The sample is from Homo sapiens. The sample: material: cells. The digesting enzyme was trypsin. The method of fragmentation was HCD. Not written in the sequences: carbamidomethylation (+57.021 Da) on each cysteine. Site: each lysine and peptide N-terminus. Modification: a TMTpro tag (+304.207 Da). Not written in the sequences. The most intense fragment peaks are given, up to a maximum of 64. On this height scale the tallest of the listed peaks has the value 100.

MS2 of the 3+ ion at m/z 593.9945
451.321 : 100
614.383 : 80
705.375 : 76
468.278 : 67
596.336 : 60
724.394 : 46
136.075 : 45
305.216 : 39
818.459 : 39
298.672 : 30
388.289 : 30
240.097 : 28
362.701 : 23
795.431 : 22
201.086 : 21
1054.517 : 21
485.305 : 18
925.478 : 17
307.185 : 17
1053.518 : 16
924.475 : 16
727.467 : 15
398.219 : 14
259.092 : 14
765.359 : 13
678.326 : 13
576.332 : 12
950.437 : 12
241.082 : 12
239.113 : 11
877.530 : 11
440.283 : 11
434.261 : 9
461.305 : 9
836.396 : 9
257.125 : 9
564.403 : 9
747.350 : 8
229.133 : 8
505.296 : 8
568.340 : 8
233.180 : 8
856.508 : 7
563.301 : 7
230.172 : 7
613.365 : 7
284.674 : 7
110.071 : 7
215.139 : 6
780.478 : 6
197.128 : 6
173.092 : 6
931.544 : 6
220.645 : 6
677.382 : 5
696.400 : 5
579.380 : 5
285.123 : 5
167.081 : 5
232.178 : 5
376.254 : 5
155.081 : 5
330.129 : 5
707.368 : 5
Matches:
#1 YQQAEELYK, 99%
Mods: only the fixed ones
Precursor error: -4.7 ppm
Bond coverage: 8 of 8
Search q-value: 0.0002
Taxon: Homo sapiens
Peak labels: 451.32 = y1 | 614.38 = y2 | 727.47 = y3 | 856.51 = y4 | 468.28 = b1 | 596.34 = b2 | 724.39 = b3 | 795.43 = b4 | 924.48 = b5 | 1053.52 = b6 | 707.37 = b3-NH3 | 440.28 = a1 | 568.34 = a2 | 696.40 = a3 | 173.09 = int. AE-CO | 201.09 = int. AE | 241.08 = int. EE-H2O | 257.13 = int. QQ | 259.09 = int. EE | 330.13 = int. AEE | 136.08 = imm Y | 305.22 = whole tag | 925.48 = b5 isotope | 1054.52 = b6 isotope